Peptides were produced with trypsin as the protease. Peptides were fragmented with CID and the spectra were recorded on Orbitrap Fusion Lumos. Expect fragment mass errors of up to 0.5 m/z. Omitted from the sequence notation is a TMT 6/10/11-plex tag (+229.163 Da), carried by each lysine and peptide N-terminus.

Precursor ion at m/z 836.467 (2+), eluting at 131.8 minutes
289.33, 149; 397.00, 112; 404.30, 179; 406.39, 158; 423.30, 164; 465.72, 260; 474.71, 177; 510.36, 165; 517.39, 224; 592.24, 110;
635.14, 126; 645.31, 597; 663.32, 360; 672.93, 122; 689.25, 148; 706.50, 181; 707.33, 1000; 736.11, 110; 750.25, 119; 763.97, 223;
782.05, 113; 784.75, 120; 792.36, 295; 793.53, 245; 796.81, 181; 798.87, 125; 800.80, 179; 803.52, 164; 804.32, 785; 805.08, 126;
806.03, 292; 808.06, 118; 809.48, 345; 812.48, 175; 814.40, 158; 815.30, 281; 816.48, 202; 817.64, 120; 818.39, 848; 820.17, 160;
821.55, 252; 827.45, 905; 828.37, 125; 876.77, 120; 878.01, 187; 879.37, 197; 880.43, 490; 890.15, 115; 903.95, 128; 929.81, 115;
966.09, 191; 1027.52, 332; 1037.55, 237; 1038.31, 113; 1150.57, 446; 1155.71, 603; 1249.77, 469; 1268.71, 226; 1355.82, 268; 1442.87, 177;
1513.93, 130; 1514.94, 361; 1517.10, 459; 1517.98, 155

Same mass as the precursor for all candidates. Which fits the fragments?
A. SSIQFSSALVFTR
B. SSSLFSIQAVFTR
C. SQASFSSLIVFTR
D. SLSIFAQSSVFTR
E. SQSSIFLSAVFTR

A, sequence SSIQFSSALVFTR.

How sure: high
Peak identities:
827.45 → precursor-18^2
1155.71 → y10
645.31 → b4
880.43 → y8
1249.77 → b10
1150.57 → b9
1027.52 → y9
792.36 → b5
1355.82 → y12
1037.55 → b8
1268.71 → y11
517.39 → b3
879.37 → b6
706.50 → y6
404.30 → b2
423.30 → y3
289.33 → a1
635.14 → y11^2 or y5